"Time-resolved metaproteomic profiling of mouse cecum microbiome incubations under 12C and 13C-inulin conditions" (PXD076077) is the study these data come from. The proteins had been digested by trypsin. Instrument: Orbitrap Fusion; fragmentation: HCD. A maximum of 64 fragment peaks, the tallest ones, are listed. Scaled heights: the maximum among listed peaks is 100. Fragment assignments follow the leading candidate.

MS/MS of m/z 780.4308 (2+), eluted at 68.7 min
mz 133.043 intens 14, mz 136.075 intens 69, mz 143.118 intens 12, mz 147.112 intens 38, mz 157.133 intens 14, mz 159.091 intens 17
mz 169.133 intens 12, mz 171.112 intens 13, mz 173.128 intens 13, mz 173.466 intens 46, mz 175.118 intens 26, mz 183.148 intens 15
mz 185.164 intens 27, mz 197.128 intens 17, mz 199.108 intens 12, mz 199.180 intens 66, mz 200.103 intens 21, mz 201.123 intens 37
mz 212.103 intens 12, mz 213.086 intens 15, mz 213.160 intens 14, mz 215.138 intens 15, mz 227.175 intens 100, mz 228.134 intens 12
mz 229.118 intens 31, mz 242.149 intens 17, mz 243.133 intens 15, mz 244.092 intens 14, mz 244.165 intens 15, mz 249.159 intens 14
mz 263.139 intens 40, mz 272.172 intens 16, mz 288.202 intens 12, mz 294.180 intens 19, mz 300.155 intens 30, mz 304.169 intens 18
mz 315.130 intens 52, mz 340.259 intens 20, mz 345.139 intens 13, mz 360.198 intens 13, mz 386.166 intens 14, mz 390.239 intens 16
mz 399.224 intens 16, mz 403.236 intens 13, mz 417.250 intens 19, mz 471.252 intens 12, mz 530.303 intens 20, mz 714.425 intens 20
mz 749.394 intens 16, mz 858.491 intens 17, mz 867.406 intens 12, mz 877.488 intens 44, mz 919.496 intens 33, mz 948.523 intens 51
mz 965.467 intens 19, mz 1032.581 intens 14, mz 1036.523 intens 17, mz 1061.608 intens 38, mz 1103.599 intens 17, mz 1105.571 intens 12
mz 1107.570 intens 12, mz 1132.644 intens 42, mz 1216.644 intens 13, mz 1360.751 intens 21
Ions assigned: no ion series assigned
First choice: unknown